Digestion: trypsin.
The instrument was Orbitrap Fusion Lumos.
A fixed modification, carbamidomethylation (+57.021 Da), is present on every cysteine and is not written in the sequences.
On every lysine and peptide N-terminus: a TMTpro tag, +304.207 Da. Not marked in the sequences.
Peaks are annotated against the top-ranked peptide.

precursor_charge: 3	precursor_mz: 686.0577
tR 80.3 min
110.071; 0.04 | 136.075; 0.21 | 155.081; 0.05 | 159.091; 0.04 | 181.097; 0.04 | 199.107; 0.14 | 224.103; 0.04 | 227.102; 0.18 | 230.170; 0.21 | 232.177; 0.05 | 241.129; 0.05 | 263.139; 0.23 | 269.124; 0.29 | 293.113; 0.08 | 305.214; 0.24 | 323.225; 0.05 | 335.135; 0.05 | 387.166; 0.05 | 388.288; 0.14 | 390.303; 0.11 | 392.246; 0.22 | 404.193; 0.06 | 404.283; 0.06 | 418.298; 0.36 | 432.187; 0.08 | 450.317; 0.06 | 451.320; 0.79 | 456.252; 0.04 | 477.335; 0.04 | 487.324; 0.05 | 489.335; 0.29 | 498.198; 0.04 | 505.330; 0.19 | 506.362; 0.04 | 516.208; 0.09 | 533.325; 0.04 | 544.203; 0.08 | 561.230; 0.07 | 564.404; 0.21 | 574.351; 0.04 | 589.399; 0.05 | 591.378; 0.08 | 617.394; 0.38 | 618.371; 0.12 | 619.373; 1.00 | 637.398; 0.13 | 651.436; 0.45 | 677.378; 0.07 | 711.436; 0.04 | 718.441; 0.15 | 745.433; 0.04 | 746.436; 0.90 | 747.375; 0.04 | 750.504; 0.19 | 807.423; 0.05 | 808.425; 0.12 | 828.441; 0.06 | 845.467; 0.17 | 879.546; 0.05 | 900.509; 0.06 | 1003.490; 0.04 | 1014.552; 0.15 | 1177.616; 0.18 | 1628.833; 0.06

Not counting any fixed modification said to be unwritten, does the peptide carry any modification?
Negative.

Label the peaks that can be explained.
imm. Y = 136.075; int(PG) = 155.081; int(EP-28) = 199.107; int(EP) = 227.102; int(PGN) = 269.124; int(YE) = 293.113; whole tag = 305.214; int(GNY) = 335.135; a1 = 390.303; b1 = 418.298; int(PGNY) = 432.187; y1 = 451.320; b2 = 489.335; int(PGNYE) = 561.230; y2 = 564.404; a3 = 589.399; b3 = 617.394; y3 = 651.436; a4 = 718.441; b4 = 746.436; y4 = 750.504; y5 = 879.546; b6 = 900.509; b7 = 1014.552; b8 = 1177.616

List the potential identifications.
IAQEPGNYEVSIK
Conf.: confident, 99%
Competing matches: none